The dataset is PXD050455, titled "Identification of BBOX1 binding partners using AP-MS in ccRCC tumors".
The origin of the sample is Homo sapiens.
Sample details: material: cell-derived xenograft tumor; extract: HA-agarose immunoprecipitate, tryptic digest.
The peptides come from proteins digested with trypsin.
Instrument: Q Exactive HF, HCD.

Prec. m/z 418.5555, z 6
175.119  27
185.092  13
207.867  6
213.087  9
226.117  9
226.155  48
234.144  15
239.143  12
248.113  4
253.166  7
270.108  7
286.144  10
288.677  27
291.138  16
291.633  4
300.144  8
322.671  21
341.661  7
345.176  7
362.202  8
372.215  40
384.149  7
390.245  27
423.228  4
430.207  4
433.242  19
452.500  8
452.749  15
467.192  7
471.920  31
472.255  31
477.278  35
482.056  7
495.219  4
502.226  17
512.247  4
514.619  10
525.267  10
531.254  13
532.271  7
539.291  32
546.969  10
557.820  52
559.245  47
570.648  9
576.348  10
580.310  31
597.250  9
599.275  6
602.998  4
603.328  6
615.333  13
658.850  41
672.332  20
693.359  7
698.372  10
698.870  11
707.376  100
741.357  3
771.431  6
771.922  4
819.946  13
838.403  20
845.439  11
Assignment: TPDGNKSPAPKPSDLRPGDVSSKR
Probability: 99%
PTMs: none | Molecular formula: C105H176N34O37 | Error: -1.7 ppm | Share of listed intensity explained: 63% | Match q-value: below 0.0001 | Species: Homo sapiens | Observed mass: 2505.289 Da
Fragment assignments: 175.12 -> y1, 390.25 -> y3, 477.28 -> y4, 239.14 -> y4^2, 576.35 -> y5, 288.68 -> y5^2, 845.44 -> y8, 423.23 -> y8^2, 557.82 -> y10^2, 372.22 -> y10^3, 615.33 -> y11^2, 658.85 -> y12^2, 707.38 -> y13^2, 471.92 -> y13^3, 771.43 -> y14^2, 514.62 -> y14^3, 819.95 -> y15^2, 546.97 -> y15^3, 570.65 -> y16^3, 603.00 -> y17^3, 698.37 -> y13-H2O^2, 467.19 -> b5-H2O, 341.66 -> b7-H2O^2, 185.09 -> int SP, 213.09 -> int PD, 226.16 -> int PK, 270.11 -> int PDG, 384.15 -> int PDGN, 472.26 -> int SDLR, 512.25 -> int PDGNK, 525.27 -> int PKPSD, 599.28 -> int PDGNKS, 603.33 -> y17^3 M+1, 698.87 -> y13-H2O^2 M+1